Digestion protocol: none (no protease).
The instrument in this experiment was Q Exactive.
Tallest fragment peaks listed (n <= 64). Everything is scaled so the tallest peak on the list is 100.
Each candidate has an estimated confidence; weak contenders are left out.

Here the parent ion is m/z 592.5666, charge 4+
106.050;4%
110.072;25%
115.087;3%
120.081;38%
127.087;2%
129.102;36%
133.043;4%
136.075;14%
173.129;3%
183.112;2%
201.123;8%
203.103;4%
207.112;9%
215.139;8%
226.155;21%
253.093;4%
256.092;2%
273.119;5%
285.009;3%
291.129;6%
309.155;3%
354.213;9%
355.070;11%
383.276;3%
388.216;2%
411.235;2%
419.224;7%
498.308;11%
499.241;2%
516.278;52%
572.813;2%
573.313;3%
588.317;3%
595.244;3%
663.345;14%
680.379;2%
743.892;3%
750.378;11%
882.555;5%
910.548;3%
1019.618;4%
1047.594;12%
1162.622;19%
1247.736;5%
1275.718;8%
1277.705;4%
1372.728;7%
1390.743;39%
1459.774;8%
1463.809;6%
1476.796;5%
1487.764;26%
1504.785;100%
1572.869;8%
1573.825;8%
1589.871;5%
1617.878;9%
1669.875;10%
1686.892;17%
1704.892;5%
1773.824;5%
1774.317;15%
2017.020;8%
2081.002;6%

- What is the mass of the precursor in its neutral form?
  2366.237 Da [(m/z − 1.00728) × 4].

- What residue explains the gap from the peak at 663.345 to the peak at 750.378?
  The residue matching the gap of 87.033 is serine (S), residue mass 87.032.

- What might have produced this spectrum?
  RIIDKNGIHDLDNISFPKQGS, 0.99

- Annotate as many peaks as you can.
  1504.785  b13
516.278  y5
1390.743  b12
120.081  imm. F
1487.764  b13-NH3
110.072  imm. H
226.155  internal-PK
1162.622  b10
1686.892  b15-H2O
663.345  y6
1047.594  b9
750.378  y7
498.308  b4
354.213  internal-PKQ
1617.878  b14
1275.718  b11
201.123  internal-IS
1372.728  b12-H2O
419.224  y4
291.129  y3
1704.892  b15
1589.871  a14
882.555  a8
273.119  y3-H2O
1476.796  a13
106.050  y1
253.093  internal-HD
910.548  b8
173.129  internal-IS-CO
573.313  b10-NH3(2+)
743.892  b13-H2O(2+)
588.317  parent-NH3(4+)
383.276  b3
411.235  internal-PKQG
127.087  b2-NH3(2+)
388.216  b10(3+)
572.813  b10-H2O(2+)
183.112  internal-IS-H2O

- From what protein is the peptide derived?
  Proteasome subunit beta type-2 (PSMB2, P49721), residues 181 to 201.

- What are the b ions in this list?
  b3, b4, b8, b9, b10, b11, b12, b13, b14 and b15.